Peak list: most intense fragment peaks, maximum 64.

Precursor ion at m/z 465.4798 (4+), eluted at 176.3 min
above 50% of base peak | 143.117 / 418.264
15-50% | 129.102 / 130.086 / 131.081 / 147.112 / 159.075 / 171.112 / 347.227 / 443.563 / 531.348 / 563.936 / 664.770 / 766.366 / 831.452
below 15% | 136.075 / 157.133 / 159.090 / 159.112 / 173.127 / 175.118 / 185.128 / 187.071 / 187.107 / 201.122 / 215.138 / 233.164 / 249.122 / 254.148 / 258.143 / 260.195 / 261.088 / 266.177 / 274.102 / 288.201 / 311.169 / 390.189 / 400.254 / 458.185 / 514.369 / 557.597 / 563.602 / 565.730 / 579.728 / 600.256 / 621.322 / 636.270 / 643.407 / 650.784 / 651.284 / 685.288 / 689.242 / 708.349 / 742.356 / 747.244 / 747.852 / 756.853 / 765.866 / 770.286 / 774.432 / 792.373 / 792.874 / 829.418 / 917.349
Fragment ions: nothing assigned
Suggested sequence: no reliable match
Precursor neutral mass: 1857.890 Da

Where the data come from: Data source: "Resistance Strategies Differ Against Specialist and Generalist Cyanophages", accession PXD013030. Sample conditions: organism: Synechococcus; treatment: cyanophage infection. The proteins had been digested by trypsin. Instrument used: Q Exactive. Fragmentation used: HCD.